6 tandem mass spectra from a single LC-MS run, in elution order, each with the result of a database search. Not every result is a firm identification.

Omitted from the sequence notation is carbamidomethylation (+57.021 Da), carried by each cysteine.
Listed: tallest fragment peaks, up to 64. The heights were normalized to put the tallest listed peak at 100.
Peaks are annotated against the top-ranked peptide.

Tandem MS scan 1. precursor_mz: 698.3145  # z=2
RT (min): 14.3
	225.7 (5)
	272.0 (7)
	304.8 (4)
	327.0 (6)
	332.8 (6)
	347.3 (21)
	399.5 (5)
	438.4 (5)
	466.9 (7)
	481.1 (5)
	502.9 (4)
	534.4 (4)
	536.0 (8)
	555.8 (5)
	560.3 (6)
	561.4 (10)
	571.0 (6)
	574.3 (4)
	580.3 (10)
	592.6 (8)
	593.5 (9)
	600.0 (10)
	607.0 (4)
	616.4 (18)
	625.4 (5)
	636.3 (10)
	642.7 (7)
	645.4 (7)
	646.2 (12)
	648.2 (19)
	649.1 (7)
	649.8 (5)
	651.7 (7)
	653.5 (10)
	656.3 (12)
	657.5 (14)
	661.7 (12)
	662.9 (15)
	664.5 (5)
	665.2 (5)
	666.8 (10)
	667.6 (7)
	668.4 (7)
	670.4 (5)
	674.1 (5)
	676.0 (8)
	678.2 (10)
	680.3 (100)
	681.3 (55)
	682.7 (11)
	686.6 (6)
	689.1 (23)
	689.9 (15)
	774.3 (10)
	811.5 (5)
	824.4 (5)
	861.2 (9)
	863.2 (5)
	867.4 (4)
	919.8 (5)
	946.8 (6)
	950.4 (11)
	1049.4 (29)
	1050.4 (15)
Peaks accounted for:
mz,ion
347.3,y4
867.4,y10
616.4,b6
774.3,b8
861.2,b9
1049.4,b11
689.1,p-H2O 2+
1050.4,b11 13C
Hits: {"KEEAASASSSTPGSS": "90%"}
PTMs: none; Calculated mass: 1394.6161 Da; Error: -1.2 ppm; Cleavages seen: 5 of 14; Neutral mass: 1394.614 Da

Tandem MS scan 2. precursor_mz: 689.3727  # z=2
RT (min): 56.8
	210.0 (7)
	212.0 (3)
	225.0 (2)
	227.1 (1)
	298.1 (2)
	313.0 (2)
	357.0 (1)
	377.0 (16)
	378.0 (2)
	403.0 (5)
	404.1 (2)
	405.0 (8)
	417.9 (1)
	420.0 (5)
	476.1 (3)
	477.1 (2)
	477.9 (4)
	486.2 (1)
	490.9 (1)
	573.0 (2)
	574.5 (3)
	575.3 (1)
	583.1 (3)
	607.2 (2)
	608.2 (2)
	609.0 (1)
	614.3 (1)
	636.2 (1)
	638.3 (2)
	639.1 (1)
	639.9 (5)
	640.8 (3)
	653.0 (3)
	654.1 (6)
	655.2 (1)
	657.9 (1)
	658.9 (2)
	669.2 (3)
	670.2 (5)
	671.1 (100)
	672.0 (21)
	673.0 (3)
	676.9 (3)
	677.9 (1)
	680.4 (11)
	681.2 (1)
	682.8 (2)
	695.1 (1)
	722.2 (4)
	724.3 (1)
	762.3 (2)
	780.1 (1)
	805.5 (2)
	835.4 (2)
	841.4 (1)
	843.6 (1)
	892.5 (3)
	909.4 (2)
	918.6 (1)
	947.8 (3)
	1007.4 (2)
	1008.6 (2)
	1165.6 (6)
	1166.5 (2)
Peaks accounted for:
mz,ion
722.2,y6
892.5,y8
1007.4,y9
1165.6,y11
639.9,y12 2+
680.4,p-H2O 2+
1166.5,y11 13C
Hits: {"VLGTDGLNAYLNK": "90%"}
PTMs: none; Calculated mass: 1376.7300 Da; Error: +0.6 ppm; Cleavages seen: 5 of 12; Neutral mass: 1376.731 Da

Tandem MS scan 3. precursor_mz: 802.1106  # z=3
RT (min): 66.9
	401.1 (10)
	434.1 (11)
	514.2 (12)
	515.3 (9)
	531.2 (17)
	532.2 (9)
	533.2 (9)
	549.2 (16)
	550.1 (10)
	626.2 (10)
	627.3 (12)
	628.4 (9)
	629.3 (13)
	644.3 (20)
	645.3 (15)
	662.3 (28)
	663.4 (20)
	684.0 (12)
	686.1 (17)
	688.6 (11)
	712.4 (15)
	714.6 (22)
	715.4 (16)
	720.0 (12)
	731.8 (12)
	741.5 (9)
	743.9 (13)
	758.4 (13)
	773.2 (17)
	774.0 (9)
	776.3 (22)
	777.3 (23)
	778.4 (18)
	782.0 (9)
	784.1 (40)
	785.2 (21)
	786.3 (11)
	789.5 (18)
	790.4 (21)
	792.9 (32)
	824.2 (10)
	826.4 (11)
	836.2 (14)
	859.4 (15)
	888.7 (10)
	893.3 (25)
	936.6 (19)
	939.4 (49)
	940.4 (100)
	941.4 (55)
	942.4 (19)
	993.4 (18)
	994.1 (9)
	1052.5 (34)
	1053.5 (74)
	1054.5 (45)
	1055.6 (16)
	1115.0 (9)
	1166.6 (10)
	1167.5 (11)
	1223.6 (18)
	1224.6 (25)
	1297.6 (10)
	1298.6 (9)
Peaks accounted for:
mz,ion
629.3,y5
758.4,y6
859.4,y7
741.5,y14 2+
826.4,y16 2+
939.4,y18 2+
688.6,b13 2+
824.2,b16 2+
888.7,b17 2+
514.2,y4-H2O
940.4,y8-H2O
941.4,y8-H2O 13C
Hits: {"LRQEILAVLGPNAAVTEPDLER": "90%"}
PTMs: none; Calculated mass: 2403.3122 Da; Error: -0.9 ppm; Cleavages seen: 7 of 21; Neutral mass: 2403.310 Da

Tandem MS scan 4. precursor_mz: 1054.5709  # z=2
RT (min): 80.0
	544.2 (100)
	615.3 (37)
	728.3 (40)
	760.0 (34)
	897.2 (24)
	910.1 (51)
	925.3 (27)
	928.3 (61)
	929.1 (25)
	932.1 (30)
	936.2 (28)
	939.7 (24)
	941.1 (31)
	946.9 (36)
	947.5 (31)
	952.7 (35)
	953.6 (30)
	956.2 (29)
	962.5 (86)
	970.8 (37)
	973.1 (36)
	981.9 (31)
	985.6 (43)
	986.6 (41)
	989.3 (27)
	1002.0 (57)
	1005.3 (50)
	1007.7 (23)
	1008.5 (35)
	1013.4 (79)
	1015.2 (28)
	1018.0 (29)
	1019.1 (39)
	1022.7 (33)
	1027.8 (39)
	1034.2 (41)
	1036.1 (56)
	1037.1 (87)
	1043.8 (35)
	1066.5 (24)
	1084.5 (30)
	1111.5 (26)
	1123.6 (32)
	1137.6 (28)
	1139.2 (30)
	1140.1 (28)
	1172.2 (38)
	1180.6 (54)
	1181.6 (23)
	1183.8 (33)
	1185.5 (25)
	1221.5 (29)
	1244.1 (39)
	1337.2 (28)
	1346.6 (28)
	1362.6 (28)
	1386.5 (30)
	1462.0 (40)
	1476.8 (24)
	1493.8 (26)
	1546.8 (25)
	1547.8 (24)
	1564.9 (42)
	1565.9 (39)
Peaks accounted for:
mz,ion
544.2,y5
615.3,y6
728.3,y7
928.3,y9
985.6,y10
1084.5,y11
1183.8,y12
941.1,y19 2+
925.3,b9
1123.6,b11
1180.6,b12
1493.8,b15
1564.9,b16
1066.5,y11-H2O
932.1,y19-H2O 2+
1362.6,b14-H2O
1476.8,b15-NH3
1546.8,b16-H2O
1181.6,b12 13C
1565.9,b16 13C
Hits: {"LNPSEVGDIVVGTVLAPGSQR": "90%"}
PTMs: none; Calculated mass: 2107.1273 Da; Error: -0.0 ppm; Cleavages seen: 8 of 20; Neutral mass: 2107.127 Da

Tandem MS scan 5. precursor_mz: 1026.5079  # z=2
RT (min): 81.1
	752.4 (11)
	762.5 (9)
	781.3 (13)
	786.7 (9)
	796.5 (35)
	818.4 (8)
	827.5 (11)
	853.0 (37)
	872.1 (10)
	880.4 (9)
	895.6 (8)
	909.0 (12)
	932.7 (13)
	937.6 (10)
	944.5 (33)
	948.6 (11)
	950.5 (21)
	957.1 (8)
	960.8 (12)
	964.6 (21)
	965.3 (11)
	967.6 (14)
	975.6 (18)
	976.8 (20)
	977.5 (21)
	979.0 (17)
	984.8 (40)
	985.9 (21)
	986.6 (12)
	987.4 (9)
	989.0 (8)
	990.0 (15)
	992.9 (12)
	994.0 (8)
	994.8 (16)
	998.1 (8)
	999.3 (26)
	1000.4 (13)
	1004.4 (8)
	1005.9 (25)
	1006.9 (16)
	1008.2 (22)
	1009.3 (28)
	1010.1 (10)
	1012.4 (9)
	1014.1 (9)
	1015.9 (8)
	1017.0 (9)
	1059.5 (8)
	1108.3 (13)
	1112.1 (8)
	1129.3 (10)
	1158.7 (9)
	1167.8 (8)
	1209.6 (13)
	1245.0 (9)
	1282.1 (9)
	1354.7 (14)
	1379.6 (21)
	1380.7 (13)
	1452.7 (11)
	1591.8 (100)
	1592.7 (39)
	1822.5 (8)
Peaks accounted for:
mz,ion
781.3,y6
880.4,y7
1379.6,y12
1591.8,y14
796.5,y14 2+
853.0,y15 2+
752.4,b7-H2O
1380.7,y12 13C
1592.7,y14 13C
Hits: {"IAYLPDPAMEAVLDQYSR": "90%"}
PTMs: none; Calculated mass: 2051.0034 Da; Error: -1.0 ppm; Cleavages seen: 5 of 17; Neutral mass: 2051.001 Da

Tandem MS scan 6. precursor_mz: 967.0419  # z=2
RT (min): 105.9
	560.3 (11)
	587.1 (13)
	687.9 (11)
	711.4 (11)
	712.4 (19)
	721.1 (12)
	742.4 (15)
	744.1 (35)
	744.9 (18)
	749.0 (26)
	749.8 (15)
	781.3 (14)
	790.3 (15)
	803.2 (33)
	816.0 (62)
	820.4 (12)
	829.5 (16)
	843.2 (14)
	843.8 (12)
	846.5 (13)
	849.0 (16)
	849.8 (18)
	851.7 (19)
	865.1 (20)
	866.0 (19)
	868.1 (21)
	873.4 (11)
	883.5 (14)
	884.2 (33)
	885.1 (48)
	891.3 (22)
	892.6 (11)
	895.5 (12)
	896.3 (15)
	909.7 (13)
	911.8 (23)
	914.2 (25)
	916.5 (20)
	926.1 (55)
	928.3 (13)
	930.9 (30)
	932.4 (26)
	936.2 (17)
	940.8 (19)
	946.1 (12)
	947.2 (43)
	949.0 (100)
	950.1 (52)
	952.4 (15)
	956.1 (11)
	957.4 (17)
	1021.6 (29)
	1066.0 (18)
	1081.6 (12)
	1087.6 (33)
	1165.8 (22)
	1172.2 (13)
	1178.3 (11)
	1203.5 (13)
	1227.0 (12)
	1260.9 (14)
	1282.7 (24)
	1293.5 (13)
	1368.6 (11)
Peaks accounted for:
mz,ion
560.3,y5
829.5,y16 2+
Hits: {"FQPVYVVDVAAAIVNSLK": "50%"}
Neutral mass: 1932.069 Da

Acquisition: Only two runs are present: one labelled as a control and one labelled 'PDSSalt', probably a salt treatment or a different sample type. Protease: trypsin. Fragmentation mode: CID. MS2 resolution: low (0.5 m/z tolerance).